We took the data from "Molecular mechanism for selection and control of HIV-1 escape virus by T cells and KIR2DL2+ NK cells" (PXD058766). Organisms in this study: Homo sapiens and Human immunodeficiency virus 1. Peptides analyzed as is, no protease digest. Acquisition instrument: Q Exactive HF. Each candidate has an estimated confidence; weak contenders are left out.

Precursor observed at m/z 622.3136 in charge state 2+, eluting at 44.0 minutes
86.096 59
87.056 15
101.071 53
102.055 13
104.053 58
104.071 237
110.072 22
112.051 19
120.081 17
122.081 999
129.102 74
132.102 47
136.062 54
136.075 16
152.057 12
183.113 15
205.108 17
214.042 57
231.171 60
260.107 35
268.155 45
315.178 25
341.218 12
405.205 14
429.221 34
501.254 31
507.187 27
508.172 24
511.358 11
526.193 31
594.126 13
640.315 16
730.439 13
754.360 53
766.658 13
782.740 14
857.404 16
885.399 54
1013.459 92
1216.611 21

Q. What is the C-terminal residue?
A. Leucine or isoleucine, written L/I.

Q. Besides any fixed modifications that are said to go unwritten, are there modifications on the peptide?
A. No modifications to list.

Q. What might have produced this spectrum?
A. SARNPNNMQVL [secure]

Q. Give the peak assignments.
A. 86.096: imm L/I, 87.056: imm N, 101.071: imm Q, 104.053: imm M, 132.102: y1, 231.171: y2, 315.178: b3, 341.218: y3-H2O, 429.221: b4, 640.315: b6, 754.360: b7, 857.404: a8, 885.399: b8, 1013.459: b9

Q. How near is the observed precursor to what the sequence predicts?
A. The computed m/z is 622.3142; the error is therefore -1.0 ppm.

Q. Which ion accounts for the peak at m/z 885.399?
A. The signal at m/z 885.399 is annotated b8: the first 8 residues (SARNPNNM), charge 1+.

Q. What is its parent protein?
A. Integrator complex subunit 1 (INTS1, Q8N201, Homo sapiens), residues 452 to 462.

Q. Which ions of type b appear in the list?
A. b3, b4, b6, b7, b8 and b9.